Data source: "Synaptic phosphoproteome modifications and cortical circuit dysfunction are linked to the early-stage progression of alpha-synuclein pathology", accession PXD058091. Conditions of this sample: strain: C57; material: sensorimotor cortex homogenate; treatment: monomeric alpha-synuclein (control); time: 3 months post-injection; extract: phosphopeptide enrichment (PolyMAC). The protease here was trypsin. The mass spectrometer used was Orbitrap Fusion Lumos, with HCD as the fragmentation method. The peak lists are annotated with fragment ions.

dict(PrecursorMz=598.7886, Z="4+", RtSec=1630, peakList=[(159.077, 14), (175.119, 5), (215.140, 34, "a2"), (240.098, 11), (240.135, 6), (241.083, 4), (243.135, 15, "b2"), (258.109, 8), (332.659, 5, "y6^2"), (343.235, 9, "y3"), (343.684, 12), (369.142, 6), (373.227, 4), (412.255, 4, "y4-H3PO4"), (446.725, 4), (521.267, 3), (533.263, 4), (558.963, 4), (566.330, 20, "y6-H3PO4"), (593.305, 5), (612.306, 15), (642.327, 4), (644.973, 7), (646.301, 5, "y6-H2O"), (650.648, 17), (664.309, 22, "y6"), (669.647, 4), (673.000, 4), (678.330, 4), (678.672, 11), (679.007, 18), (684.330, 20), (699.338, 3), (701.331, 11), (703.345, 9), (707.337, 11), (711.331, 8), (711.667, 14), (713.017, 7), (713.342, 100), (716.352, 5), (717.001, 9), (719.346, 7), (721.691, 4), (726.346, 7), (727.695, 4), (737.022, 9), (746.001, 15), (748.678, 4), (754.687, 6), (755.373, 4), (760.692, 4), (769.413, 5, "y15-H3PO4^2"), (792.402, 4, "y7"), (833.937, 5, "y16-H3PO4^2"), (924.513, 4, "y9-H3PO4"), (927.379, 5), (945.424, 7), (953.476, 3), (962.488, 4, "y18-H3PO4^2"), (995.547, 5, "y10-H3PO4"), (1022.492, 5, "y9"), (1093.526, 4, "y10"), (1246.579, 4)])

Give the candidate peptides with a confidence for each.
* LEQEQEGEKDIATEKPGS(ph)PVK, 99%

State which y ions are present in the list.
y3, y6, y7, y9 and y10.